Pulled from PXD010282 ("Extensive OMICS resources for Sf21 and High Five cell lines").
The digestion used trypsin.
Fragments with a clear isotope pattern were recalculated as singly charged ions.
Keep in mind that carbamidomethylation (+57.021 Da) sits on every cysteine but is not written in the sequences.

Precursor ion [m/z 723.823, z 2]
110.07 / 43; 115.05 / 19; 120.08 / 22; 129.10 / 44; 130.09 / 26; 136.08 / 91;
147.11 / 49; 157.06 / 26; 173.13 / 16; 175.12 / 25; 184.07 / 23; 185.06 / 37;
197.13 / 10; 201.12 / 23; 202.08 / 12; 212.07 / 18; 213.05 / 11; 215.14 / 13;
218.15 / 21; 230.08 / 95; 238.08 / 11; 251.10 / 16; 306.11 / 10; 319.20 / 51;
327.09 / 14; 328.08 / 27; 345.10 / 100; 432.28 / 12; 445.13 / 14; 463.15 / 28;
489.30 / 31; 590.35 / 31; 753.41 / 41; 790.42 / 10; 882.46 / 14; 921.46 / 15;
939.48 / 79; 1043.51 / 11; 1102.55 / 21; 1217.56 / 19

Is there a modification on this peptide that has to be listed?
No, nothing to report.

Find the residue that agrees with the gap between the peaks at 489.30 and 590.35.
The spacing of 101.05 matches threonine (T), whose residue mass is 101.05.

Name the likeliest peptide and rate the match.
DNDYGEYTGLTAK, almost certain

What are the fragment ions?
- 147.11: y1 +K
- 218.15: y2 +A
- 319.20: y3 +T
- 432.28: y4 +L
- 489.30: y5 +G
- 590.35: y6 +T
- 753.41: y7 +Y
- 882.46: y8 +E
- 939.48: y9 +G
- 1102.55: y10 +Y
- 1217.56: y11 +D
- 230.08: b2 +DN
- 345.10: b3 +D
- 129.10: y1-H2O
- 130.09: y1-NH3
- 201.12: y2-NH3
- 921.46: y9-H2O
- 212.07: b2-H2O
- 213.05: b2-NH3
- 327.09: b3-H2O
- 328.08: b3-NH3
- 202.08: a2
- 197.13: int. LT-H2O
- 215.14: int. LT
- 136.08: immonium Y

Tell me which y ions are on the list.
y1, y2, y3, y4, y5, y6, y7, y8, y9, y10 and y11.